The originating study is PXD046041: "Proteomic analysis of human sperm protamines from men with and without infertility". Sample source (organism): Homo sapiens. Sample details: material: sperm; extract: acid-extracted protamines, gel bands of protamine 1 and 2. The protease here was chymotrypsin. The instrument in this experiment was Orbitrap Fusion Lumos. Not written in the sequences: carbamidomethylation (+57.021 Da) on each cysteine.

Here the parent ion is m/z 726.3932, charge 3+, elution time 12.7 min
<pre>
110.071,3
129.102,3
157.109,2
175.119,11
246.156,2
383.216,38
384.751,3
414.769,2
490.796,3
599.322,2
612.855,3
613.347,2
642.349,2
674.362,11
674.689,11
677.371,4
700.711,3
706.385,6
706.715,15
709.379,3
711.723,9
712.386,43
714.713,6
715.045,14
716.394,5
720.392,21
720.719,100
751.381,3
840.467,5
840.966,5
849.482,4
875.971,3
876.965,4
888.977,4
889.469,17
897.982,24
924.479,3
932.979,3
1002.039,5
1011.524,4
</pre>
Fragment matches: 175.119 [y1], 246.156 [y2], 383.216 [y3], 875.971 [y15++], 932.979 [y16++], 674.362 [y17+++], 157.109 [b2++], 612.855 [b10++], 677.371 [b11++], 840.467 [b14++], 897.982 [b15++], 1002.039 [b17++], 924.479 [y16-NH3++], 490.796 [b8-H2O++], 888.977 [b15-H2O++], 889.469 [b15-NH3++], 720.392 [precursor-H2O+++], 720.719 [precursor-NH3+++], 110.071 [Imm-H], 840.966 [b14++ iso1]
First choice: RRNVKRTSPEELVNDHAR
Reliability: 0.90
Modified residues: none; Theoretical neutral mass: 2176.1573 Da; Precursor mass error: +0.2 ppm; Share of listed intensity explained: 65%; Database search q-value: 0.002; Protein: Sperm protein associated with the nucleus on the X chromosome C (SPANXC, Q9NY87); Location: 56-73; Observed mass: 2176.158 Da; Order taken from the database: V4-E10, L12-N14